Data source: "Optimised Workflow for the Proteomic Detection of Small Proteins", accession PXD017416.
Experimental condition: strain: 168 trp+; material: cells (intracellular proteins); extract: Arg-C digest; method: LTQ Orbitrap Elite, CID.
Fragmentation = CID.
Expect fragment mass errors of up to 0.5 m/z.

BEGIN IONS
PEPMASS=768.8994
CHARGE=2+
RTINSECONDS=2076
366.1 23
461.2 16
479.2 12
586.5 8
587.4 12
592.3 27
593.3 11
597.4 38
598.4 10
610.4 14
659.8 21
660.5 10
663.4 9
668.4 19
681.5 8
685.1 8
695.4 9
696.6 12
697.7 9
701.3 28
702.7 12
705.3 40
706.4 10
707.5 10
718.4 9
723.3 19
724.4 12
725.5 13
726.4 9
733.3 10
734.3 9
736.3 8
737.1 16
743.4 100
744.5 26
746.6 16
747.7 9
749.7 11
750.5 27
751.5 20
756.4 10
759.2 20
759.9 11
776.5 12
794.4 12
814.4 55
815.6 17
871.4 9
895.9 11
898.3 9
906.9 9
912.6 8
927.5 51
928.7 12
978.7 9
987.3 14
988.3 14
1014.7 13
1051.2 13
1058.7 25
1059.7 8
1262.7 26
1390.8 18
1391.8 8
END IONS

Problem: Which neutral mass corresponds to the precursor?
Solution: Take the m/z, subtract 1.00728, multiply what remains by 2, and you get 1535.784 Da.

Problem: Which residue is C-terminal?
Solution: Glutamine (Q)

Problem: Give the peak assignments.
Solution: y6 at 743.4 | y7 +A at 814.4 | y8 +L at 927.5 | y9 +M at 1058.7 | y10 2+ +L at 586.5 | b3 +SMF at 366.1 | b4 +L at 479.2 | b5 +M at 610.4 | b6 +L at 723.3 | b7 +A at 794.4 | b11 at 1262.7 | b12 +K at 1390.8 | b4-H2O at 461.2 | b5-H2O at 592.3 | b7-H2O at 776.5 | y6-H2O or y12 2+ at 725.5 | b5-H2O iso1 at 593.3 | y6 iso1 at 744.5 | y7 iso1 at 815.6 | y8 iso1 at 928.7 | y9 iso1 at 1059.7 | b12 iso1 at 1391.8

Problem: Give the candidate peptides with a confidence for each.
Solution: SMFLMLAPKNEKQ, probability 99%

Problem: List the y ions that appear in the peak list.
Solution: y6, y7, y8, y9 and y10.

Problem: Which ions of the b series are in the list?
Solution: b3, b4, b5, b6, b7, b11 and b12.

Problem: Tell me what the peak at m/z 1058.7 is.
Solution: The signal at m/z 1058.7 is annotated y9: the last 9 residues (MLAPKNEKQ), charge 1+.

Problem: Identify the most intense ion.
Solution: You are looking at y6 at m/z 743.4, which corresponds to the last 6 residues (PKNEKQ), charge 1+.